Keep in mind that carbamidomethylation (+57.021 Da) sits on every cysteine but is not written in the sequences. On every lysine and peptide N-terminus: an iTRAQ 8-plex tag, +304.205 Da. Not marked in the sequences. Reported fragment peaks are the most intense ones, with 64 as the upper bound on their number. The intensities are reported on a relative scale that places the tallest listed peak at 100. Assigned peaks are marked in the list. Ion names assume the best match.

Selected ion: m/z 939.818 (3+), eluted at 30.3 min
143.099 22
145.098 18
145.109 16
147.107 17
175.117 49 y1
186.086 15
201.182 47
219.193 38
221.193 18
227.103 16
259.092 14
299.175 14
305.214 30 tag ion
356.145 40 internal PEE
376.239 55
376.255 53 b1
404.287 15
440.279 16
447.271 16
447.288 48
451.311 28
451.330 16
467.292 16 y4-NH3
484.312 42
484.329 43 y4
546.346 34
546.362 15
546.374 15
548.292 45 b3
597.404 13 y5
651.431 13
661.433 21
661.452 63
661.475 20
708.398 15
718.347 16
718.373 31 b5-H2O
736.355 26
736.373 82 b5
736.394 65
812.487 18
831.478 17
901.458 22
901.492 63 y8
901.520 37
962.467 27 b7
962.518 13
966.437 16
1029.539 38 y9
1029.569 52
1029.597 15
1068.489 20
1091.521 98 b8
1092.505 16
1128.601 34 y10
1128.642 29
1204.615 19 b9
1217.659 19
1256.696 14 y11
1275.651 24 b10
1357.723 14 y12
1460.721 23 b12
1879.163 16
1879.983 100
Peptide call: AGDSTPEELANATQVQGSCLPIVR 99%
Modifications: only the fixed ones | Chemical formula: C111[13C]7H197N34[15N]O42S | Cleavages seen: 15 of 23 | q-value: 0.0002 | Protein match: 60S ribosomal protein L13 (Ahy_A10g049496, A0A445B795) | Residues: 135-158 | Organism: Arachis hypogaea | Measured neutral mass: 2816.432 Da

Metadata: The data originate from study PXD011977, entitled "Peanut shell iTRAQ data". Sample organism: Arachis hypogaea. Conditions of this sample: run type: fraction series; material: shell; extract: high-pH reversed-phase peptide fraction; itraq channels: mixed treatment conditions. Digest: trypsin. MS instrument: TripleTOF 5600.